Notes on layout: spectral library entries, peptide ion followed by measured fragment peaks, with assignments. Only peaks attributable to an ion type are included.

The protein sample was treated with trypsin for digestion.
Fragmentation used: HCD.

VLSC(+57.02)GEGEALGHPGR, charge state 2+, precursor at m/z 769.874
110.072 7 immonium H
133.043 7 immonium C(cam)
175.119 15 y1
185.165 41 a2
213.161 34 b2
232.139 9 y2
248.070 15 internal-SC(+57.02)
305.091 8 internal-SC(+57.02)G
329.193 100 y3
523.276 34 y5
620.283 14 y12++
636.355 15 y6
663.796 27 y13++
707.394 22 y7
893.459 28 y9
1022.504 16 y10
1079.520 44 y11
1210.551 15 b12
1239.547 18 y12
1326.582 30 y13
Assignment confidence: 0.99

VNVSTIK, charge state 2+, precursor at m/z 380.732
60.045 4 immonium S
72.082 100 immonium V
74.061 3 immonium T
84.082 4 immonium K-NH3
86.097 54 immonium L/I
87.056 2 immonium N
129.103 6 y1-H2O
130.087 5 y1-NH3
147.113 11 y1
169.097 6 internal-VS-H2O
186.124 6 a2
187.108 4 internal-VS
187.144 2 internal-TI-CO
197.092 4 b2-NH3
214.119 15 b2
215.139 6 internal-TI
260.197 4 y2
361.245 3 y3
430.269 1 y4-H2O
448.277 9 y4
547.345 7 y5
644.361 5 y6-NH3
661.389 10 y6
Assignment confidence: 0.99

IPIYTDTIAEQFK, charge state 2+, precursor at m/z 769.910
120.081 38 immonium F
129.102 17 y1-H2O
130.087 8 y1-NH3
136.076 63 immonium Y
147.113 19 y1
183.150 100 a2
211.144 85 b2
277.155 41 y2-NH3
294.182 13 y2
324.228 11 b3
374.209 16 internal-PIY
380.147 9 internal-YTD
404.230 8 y3-H2O
405.215 9 y3-NH3
422.243 12 y3
493.231 7 internal-IYTD
551.285 12 y4
622.322 21 y5
713.369 12 y12++
713.869 15 y12++ isotope
735.406 7 y6
836.456 11 y7
951.478 13 y8
1052.529 30 y9
1215.590 52 y10
1328.681 14 y11
1329.675 14 y11 isotope
Assignment confidence: 0.99